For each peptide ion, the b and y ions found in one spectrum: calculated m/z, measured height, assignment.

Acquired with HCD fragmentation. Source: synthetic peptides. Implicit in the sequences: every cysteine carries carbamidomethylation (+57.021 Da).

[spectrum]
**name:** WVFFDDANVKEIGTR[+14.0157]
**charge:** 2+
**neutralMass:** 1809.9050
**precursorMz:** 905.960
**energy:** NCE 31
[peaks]
189.135:6 y(1)
286.155:42 b(2)
290.182:2 y(2)
347.204:16 y(3)
433.223:15 b(3)
460.288:17 y(4)
501.291:3 y(9) 2+
558.804:10 y(10) 2+
589.330:18 y(5)
616.318:9 y(11) 2+
689.852:29 y(12) 2+
695.319:2 b(5)
717.425:26 y(6)
763.386:100 y(13) 2+
810.346:2 b(6)
812.920:17 y(14) 2+
816.494:12 y(7)
930.537:19 y(8)
1001.574:23 y(9)
1116.601:25 y(10)
1231.628:44 y(11)
1351.632:2 b(11)
1378.696:36 y(12)
1464.716:2 b(12)
1525.765:41 y(13)

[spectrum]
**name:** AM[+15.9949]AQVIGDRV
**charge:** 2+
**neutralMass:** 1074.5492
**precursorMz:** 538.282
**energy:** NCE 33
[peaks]
219.080:42 b(2)
274.187:13 y(2)
290.117:15 b(3)
389.214:3 y(3)
418.175:8 b(4)
446.236:35 y(4)
517.244:5 b(5)
559.320:59 y(5)
658.388:48 y(6)
786.447:32 y(7)
857.484:100 y(8)

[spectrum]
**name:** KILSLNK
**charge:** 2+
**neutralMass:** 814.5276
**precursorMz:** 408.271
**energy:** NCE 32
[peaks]
147.113:22 y(1)
242.186:10 b(2)
261.156:50 y(2)
355.270:7 b(3)
374.240:20 y(3)
442.302:5 b(4)
461.272:42 y(4)
555.386:5 b(5)
574.356:100 y(5)
669.429:5 b(6)
687.440:55 y(6)